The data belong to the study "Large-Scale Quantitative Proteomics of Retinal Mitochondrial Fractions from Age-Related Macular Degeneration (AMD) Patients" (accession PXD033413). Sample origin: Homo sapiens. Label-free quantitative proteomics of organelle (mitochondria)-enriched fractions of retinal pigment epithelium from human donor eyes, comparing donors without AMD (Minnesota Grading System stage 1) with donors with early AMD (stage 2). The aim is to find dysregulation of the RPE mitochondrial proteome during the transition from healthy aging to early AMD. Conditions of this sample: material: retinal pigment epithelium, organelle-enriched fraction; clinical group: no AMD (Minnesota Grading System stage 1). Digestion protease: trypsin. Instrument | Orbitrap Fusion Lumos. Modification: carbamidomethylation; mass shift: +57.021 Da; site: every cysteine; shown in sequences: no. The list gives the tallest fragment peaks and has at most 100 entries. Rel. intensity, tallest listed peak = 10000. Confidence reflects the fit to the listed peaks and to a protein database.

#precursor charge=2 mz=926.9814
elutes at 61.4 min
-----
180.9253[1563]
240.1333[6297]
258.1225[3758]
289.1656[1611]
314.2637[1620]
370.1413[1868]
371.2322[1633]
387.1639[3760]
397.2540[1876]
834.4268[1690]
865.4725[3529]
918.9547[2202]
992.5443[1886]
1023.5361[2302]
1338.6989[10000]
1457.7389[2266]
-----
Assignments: y3 at 397.25 | y7 at 865.47 | y9 at 1023.54 | y12 at 1338.70 | b2 at 258.12 | b3 at 387.16
Best candidate: WAEKPAFGTPLEEHLK (confidence 90%)
PTMs: none | Chemical formula: C87H129N21O24 | Precursor error: -2.0 ppm | Matched intensity: 53% | Bonds covered: 6 of 15